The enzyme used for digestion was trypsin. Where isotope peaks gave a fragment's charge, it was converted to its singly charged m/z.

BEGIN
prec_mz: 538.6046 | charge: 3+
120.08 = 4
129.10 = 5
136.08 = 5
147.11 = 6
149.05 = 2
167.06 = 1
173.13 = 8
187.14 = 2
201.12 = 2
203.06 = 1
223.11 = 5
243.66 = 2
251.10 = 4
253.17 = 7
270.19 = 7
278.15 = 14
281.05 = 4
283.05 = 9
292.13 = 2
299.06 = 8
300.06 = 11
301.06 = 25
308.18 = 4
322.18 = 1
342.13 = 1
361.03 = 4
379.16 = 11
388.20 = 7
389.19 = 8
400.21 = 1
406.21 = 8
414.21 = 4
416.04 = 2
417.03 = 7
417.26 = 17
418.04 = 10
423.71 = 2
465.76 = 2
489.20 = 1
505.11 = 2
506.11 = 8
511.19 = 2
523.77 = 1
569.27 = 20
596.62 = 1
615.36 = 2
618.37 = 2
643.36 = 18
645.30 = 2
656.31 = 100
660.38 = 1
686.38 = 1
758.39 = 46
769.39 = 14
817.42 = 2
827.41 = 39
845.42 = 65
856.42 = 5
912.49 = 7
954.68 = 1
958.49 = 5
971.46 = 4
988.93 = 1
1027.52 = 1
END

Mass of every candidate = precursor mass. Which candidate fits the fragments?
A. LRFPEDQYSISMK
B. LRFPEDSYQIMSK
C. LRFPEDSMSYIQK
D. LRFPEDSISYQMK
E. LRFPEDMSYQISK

LRFPEDSISYQMK, candidate D. b and y ions matched in the spectrum: 9 for A, 10 for B, 10 for C, 15 for D and 8 for E.

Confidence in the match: 0.99
Identified fragments: 120.08: imm F | 129.10: y(1)-H2O | 136.08: imm Y | 147.11: y(1) | 173.13: internal-SI-CO | 201.12: internal-SI | 203.06: internal-DS | 223.11: internal-SY-CO | 251.10: internal-SY | 253.17: b(2)-NH3 | 270.19: b(2) | 278.15: y(2) | 292.13: internal-YQ | 322.18: b(5) 2+ | 342.13: internal-PED | 379.16: internal-SYQ | 388.20: y(3)-H2O | 389.19: y(3)-NH3 | 406.21: y(3) | 414.21: b(7)-H2O 2+ | 417.26: b(3) | 489.20: internal-FPED | 569.27: y(4) | 615.36: a(5) | 643.36: b(5) | 656.31: y(5) | 758.39: b(6) | 769.39: y(6) | 817.42: a(7) | 827.41: b(7)-H2O | 845.42: b(7) | 856.42: y(7) | 958.49: b(8) | 971.46: y(8) | 1027.52: b(9)-H2O